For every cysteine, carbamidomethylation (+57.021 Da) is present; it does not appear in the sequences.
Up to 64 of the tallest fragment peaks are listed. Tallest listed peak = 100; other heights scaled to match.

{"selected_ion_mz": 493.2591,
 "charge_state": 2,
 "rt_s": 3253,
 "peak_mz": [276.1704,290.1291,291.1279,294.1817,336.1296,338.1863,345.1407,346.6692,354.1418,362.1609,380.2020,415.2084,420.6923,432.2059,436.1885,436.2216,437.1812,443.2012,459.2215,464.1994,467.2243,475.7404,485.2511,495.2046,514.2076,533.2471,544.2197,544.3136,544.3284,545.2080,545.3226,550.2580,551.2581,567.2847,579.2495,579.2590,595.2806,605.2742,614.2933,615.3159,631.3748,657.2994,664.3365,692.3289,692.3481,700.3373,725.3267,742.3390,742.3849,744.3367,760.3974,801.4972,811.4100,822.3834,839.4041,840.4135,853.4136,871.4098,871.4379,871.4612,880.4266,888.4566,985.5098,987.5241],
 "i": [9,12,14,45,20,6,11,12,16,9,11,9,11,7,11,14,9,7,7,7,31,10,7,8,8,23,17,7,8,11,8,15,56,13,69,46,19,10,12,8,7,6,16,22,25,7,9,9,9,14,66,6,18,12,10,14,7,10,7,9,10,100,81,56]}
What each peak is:
y2 294.1817
y4 544.3284
y6 760.3974
y7 888.4566
b5 579.2495
b5++ 290.1291
b6 692.3289
b6++ 346.6692
b7 839.4041
y2-H2O 276.1704
y6-H2O 742.3849
y7-NH3 871.4379
y7-NH3++ 436.2216
b7-NH3 822.3834
a5 551.2581
a6 664.3365
a7 811.4100
precursor 985.5098
internal ESH-H2O 336.1296
internal QES 345.1407
internal ESH 354.1418
internal ESHI 467.2243
internal SHIF 485.2511
Peptide: PQESHIFK (prob. 0.98)
PTMs: none | Formula: C45H68N12O13 | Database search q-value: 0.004 | Protein's organism: Flavobacterium johnsoniae | Measured neutral mass: 984.504 Da | Cleavage: one end was not made by the enzyme

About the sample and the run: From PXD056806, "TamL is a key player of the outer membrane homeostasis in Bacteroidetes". Material from Flavobacterium johnsoniae was analysed. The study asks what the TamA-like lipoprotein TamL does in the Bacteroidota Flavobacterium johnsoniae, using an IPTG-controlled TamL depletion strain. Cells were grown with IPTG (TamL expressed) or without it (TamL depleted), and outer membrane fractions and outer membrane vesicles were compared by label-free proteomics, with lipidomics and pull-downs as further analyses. Enzyme used for proteolysis: trypsin. Acquisition instrument: timsTOF Pro.